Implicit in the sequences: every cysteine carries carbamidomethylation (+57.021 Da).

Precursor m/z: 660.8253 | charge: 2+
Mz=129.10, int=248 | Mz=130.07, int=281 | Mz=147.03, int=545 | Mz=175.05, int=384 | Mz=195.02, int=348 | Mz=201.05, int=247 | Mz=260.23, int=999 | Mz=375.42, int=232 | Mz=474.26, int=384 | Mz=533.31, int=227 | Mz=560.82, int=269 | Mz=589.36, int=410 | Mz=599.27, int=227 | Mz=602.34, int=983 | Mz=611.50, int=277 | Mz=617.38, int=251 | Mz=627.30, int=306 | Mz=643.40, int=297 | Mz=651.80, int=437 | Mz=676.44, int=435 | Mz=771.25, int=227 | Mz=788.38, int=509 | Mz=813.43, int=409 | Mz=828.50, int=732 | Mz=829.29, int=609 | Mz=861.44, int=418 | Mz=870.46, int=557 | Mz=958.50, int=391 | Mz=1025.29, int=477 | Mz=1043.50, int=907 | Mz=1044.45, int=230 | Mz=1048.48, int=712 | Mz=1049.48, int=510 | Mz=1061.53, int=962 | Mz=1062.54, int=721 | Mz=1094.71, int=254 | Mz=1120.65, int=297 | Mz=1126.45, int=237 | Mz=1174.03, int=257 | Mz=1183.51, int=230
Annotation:
- y1+ +K, 147.03
- y2+ +I, 260.23
- y3+ +D, 375.42
- y5+ +TL, 589.36
- y6+ +S, 676.44
- y7+ +H, 813.43
- y8+ +G, 870.46
- y10+ +SY, 1120.65
- y10++, 560.82
- b2+ +EA, 201.05
- b10+, 1061.53
- y1-H2O+, 129.10
- y1-NH3+, 130.07
- b6-H2O+, 627.30
- b10-H2O+, 1043.50
- a6+, 617.38
- precursor-H2O++, 651.80
- b10-H2O+ 13C, 1044.45
- b10+ 13C, 1062.54
Ranked matches:
  EASYGHSTLDIK: 99%
Chemical formula: C57H89N15O21; Calculated mass: 1319.6357 Da; Precursor mass error: +0.2 ppm; Share of listed intensity explained: 50%; Bond coverage: 8 of 11; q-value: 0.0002; Order not shown by the fragments: E1-A2, S3-Y4, T8-L9

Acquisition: Organism of origin: Arabidopsis thaliana. Conditions of this sample: treatment: CLE45 peptide; material: roots; dose: 20 nM; time: 3 h treatment; extract: anti-GFP immunoprecipitate, gel lane 15-250 kDa. Proteolysis: trypsin. Which instrument? Orbitrap Fusion. Fragment masses are of low resolution, good to about 0.5 m/z.